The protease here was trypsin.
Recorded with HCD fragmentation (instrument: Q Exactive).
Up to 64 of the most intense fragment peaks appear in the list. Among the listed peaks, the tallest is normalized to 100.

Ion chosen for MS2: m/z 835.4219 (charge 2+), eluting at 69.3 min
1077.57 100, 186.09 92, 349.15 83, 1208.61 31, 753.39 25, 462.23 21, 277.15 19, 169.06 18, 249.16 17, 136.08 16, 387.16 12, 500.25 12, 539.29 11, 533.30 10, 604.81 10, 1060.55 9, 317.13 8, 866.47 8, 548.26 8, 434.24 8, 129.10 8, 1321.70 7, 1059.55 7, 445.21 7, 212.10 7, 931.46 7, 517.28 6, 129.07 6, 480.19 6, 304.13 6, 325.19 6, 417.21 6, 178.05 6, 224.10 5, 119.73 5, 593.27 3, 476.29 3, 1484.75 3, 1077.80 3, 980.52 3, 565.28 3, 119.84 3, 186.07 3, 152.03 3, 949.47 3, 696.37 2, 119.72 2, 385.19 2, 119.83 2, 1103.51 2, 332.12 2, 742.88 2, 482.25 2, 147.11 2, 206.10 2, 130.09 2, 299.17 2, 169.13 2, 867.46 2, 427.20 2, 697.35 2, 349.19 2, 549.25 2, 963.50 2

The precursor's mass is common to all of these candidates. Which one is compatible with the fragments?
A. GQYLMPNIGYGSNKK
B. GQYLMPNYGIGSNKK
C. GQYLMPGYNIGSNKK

A, which is GQYLMPNIGYGSNKK. Compare the matched b and y ions: 18 for A, 16 for B and 15 for C.

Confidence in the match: secure, 99%
Annotated peaks: 147.11 y_1 | 476.29 y_4 | 533.30 y_5 | 696.37 y_6 | 753.39 y_7 | 866.47 y_8 | 980.52 y_9 | 1077.57 y_10 | 539.29 y_10++ | 1208.61 y_11 | 604.81 y_11++ | 1321.70 y_12 | 1484.75 y_13 | 742.88 y_13++ | 186.09 b_2 | 349.15 b_3 | 462.23 b_4 | 593.27 b_5 | 129.10 y_1-H2O | 130.09 y_1-NH3 | 963.50 y_9-NH3 | 482.25 y_9-NH3++ | 1059.55 y_10-H2O | 1060.55 y_10-NH3 | 169.06 b_2-NH3 | 332.12 b_3-NH3 | 445.21 b_4-NH3 | 434.24 a_4 | 565.28 a_5 | 212.10 internal PN | 249.16 internal YL-CO | 277.15 internal YL | 325.19 internal PNI | 136.08 imm. Y